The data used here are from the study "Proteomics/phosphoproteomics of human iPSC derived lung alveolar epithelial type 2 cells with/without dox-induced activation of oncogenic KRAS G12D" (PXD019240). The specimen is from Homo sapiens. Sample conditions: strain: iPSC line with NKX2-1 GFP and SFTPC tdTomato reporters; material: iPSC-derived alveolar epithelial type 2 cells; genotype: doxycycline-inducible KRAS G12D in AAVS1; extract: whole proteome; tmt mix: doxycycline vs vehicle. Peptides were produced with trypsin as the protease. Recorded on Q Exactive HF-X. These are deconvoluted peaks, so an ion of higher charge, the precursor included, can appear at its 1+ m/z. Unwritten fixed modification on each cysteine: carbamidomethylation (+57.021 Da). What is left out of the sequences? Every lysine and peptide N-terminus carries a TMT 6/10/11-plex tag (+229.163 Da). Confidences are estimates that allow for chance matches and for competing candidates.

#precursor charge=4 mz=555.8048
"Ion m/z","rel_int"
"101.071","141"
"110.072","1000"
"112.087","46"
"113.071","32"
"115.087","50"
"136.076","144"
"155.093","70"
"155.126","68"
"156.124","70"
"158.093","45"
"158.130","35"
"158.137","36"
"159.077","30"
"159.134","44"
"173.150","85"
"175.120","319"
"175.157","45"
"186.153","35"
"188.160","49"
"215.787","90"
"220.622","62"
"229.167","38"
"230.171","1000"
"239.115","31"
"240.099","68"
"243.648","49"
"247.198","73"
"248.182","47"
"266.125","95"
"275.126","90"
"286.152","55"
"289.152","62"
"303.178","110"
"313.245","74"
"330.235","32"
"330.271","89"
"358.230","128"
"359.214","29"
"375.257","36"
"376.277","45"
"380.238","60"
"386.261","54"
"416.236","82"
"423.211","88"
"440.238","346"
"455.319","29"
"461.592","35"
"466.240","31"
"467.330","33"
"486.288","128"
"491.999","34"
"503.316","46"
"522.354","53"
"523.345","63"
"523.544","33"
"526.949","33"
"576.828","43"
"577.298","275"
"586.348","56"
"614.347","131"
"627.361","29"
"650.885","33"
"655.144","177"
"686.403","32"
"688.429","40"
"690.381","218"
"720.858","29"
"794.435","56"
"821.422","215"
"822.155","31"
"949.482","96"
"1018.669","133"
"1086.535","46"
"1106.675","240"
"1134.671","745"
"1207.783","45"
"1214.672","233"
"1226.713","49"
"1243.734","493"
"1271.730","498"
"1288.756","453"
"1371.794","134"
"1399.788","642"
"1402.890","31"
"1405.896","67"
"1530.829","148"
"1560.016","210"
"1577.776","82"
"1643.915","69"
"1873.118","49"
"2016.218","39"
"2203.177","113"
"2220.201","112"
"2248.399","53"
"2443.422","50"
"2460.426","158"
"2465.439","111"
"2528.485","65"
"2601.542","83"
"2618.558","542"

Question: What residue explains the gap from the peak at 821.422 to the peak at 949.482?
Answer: The spacing comes out at 128.060. That corresponds to glutamine (Q), residue mass 128.059.

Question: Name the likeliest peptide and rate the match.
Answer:
1. QQQYKHQMLHHQR [confident, 99%]

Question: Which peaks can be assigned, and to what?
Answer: 110.072 immonium H, 230.171 cleaved tag, 1134.671 b5+, 1399.788 b7+, 1271.730 b6+, 1243.734 a6+, 440.238 y3+, 175.120 y1+, 577.298 y4+, 1106.675 a5+, 690.381 y5+, 821.422 y6+, 1530.829 b8+, 136.076 immonium Y, 101.071 immonium Q, 1371.794 a7+, 614.347 b3+, 486.288 b2+, 358.230 b1+, 2220.201 parent+, 303.178 y2+, 949.482 y7+, 266.125 internal-HQ, 275.126 internal-HH, 423.211 y3-NH3+, 1643.915 b9+, 220.622 y3++, 289.152 y4++, 586.348 a3+, 286.152 y2-NH3+, 112.087 immonium R-NH3, 1086.535 y8+, 158.093 y1-NH3+, 330.235 a1+, 627.361 b6-H2O++

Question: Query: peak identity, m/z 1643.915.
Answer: The m/z 1643.915 peak is b9+, meaning the first 9 residues (QQQYKHQML), charge 1+.

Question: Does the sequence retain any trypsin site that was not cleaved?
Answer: 1 (after K5).